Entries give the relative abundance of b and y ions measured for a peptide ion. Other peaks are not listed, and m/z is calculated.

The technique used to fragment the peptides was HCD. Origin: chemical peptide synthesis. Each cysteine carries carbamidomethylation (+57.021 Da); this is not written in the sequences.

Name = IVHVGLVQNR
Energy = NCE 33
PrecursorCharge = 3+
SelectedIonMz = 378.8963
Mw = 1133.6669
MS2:
'175.119' '28' y(1)
'175.613' '1' b(3)++
'213.160' '2' b(2)
'253.658' '2' b(5)++
'258.648' '2' y(4)++
'289.162' '29' y(2)
'310.200' '1' b(6)++
'350.219' '39' b(3)
'417.220' '100' y(3)
'449.287' '8' b(4)
'461.764' '5' y(8)++
'506.309' '46' b(5)
'511.299' '1' y(9)++
'516.289' '25' y(4)
'619.393' '23' b(6)
'629.373' '2' y(5)
'686.394' '16' y(6)
'718.461' '1' b(7)
'785.463' '12' y(7)
'922.522' '1' y(8)

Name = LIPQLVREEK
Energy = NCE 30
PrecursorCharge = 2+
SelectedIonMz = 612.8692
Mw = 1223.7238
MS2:
'147.113' '2' y(1)
'227.175' '4' b(2)
'276.155' '2' y(2)
'451.259' '2' y(7)++
'499.785' '100' y(8)++
'556.327' '2' y(9)++
'561.299' '1' y(4)
'660.367' '2' y(5)
'773.452' '5' y(6)
'901.510' '3' y(7)
'949.583' '1' b(8)
'998.563' '21' y(8)
'1078.625' '1' b(9)

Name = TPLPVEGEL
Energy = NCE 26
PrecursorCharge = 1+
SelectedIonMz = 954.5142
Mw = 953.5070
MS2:
'199.108' '2' b(2)
'312.192' '6' b(3)
'409.245' '5' b(4)
'447.209' '4' y(4)
'508.313' '16' b(5)
'546.277' '1' y(5)
'637.356' '24' b(6)
'643.330' '100' y(6)
'694.377' '6' b(7)
'756.414' '16' y(7)
'823.420' '24' b(8)
'853.467' '4' y(8)

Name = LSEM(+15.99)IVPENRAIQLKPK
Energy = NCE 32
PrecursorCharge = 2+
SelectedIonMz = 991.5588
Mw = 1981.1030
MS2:
'147.113' '17' y(1)
'201.123' '14' b(2)
'244.166' '100' y(2)
'330.166' '18' b(3)
'372.261' '16' y(3)
'477.201' '57' b(4)
'485.345' '9' y(4)
'590.285' '26' b(5)
'689.354' '15' b(6)
'1067.668' '9' y(9)
'1293.764' '78' y(11)
'1392.832' '21' y(12)
'1738.952' '14' b(15)

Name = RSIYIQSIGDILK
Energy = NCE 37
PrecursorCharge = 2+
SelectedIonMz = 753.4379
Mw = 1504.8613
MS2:
'147.113' '26' y(1)
'244.140' '1' b(2)
'260.197' '22' y(2)
'357.224' '2' b(3)
'373.281' '6' y(3)
'381.219' '3' b(6)++
'424.735' '4' b(7)++
'488.308' '1' y(4)
'509.788' '1' b(9)++
'520.288' '10' b(4)
'545.329' '5' y(5)
'567.301' '1' b(10)++
'633.372' '15' b(5)
'658.413' '1' y(6)
'745.445' '4' y(7)
'761.430' '16' b(6)
'848.462' '17' b(7)
'873.504' '1' y(8)
'961.547' '4' b(8)
'986.588' '1' y(9)
'1018.568' '4' b(9)
'1133.595' '100' b(10)
'1246.679' '13' b(11)
'1349.767' '1' y(12)
'1359.763' '4' b(12)

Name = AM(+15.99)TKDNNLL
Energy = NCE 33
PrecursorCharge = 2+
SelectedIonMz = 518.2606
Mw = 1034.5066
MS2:
'132.102' '22' y(1)
'219.080' '15' b(2)
'245.186' '10' y(2)
'320.127' '7' b(3)
'339.150' '3' b(6)++
'396.171' '17' b(7)++
'448.222' '2' b(4)
'563.249' '4' b(5)
'677.292' '18' b(6)
'716.394' '2' y(6)
'791.335' '100' b(7)
'817.441' '9' y(7)
'904.419' '6' b(8)

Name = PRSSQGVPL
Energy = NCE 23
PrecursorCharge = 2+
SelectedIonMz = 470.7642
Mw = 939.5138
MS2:
'132.102' '1' y(1)
'229.155' '100' y(2)
'254.161' '1' b(2)
'278.646' '1' b(5)++
'307.156' '1' b(6)++
'328.223' '1' y(3)
'356.690' '3' b(7)++
'405.217' '4' b(8)++
'428.225' '1' b(4)
'556.284' '1' b(5)
'613.305' '5' b(6)
'712.374' '96' b(7)

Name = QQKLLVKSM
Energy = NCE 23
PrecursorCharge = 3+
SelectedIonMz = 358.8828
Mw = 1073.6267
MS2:
'150.058' '11' y(1)
'232.631' '5' y(4)++
'237.090' '12' y(2)
'249.655' '2' b(4)++
'257.124' '2' b(2)
'289.173' '9' y(5)++
'306.197' '3' b(5)++
'365.185' '40' y(3)
'409.762' '6' y(7)++
'463.295' '24' b(8)++
'464.254' '100' y(4)
'473.791' '4' y(8)++
'498.303' '6' b(4)
'577.338' '32' y(5)
'690.422' '5' y(6)

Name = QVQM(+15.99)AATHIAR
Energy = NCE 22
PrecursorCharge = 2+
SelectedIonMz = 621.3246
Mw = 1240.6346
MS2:
'175.119' '38' y(1)
'228.134' '39' b(2)
'246.156' '46' y(2)
'356.193' '22' b(3)
'359.240' '17' y(3)
'496.299' '37' y(4)
'503.228' '17' b(4)
'507.761' '100' y(9)++
'557.295' '21' y(10)++
'574.265' '15' b(5)
'597.347' '33' y(5)
'668.384' '41' y(6)
'739.421' '40' y(7)
'883.409' '11' b(8)
'886.456' '36' y(8)
'996.493' '16' b(9)
'1014.515' '65' y(9)
'1067.530' '16' b(10)

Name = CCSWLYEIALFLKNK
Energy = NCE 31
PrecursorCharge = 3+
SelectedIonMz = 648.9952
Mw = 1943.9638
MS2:
'147.113' '17' y(1)
'261.156' '26' y(2)
'389.251' '11' y(3)
'502.335' '6' y(4)
'619.861' '9' y(10)++
'649.403' '100' y(5)
'676.403' '7' y(11)++
'707.264' '8' b(5)
'762.487' '23' y(6)
'833.524' '34' y(7)
'946.608' '10' y(8)
'999.370' '24' b(7)
'1075.651' '7' y(9)

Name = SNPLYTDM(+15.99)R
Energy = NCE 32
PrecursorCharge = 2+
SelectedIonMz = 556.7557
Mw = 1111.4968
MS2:
'175.119' '4' y(1)
'202.082' '42' b(2)
'299.135' '13' b(3)
'322.154' '37' y(2)
'351.150' '1' y(5)++
'412.219' '4' b(4)
'437.181' '6' y(3)
'456.218' '73' y(7)++
'513.240' '1' y(8)++
'538.229' '33' y(4)
'701.292' '100' y(5)
'814.376' '32' y(6)
'911.429' '39' y(7)